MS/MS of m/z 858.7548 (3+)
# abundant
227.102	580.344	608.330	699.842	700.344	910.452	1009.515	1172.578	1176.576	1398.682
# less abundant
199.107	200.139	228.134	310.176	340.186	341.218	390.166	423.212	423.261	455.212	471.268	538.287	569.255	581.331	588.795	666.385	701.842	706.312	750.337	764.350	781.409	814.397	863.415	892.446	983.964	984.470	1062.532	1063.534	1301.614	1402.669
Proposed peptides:
1. GKWVHPEIDNPEYVEDKDLYK [very high, 99%]
Modified residues: none | Explained intensity: 83% | Backbone bonds with an ion: 13 of 20 | Taxon: Mytilus edulis | Measured neutral mass: 2573.243 Da
What each peak is: 199.107 = internal PE-CO | 227.102 = internal PE | 310.176 = y2 | 340.186 = internal PEI | 390.166 = internal PEY | 423.212 = internal WVH | 423.261 = y3 | 455.212 = internal PEID | 471.268 = b4 | 538.287 = y4 | 569.255 = internal PEIDN | 588.795 = b10 2+ | 608.330 = b5 | 666.385 = y5 | 699.842 = y11 2+ | 700.344 = y11 2+ isotope | 701.842 = b12 2+ | 781.409 = y6 | 892.446 = y7-H2O | 910.452 = y7 | 983.964 = y16 2+ | 984.470 = y16 2+ isotope | 1009.515 = y8 | 1062.532 = b9 | 1063.534 = b9 isotope | 1172.578 = y9 | 1176.576 = b10 | 1301.614 = y10 | 1398.682 = y11 | 1402.669 = b12

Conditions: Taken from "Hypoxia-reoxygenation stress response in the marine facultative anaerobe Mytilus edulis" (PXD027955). The specimen is from Mytilus edulis. Proteolysis was carried out with trypsin. These spectra were measured on Q Exactive.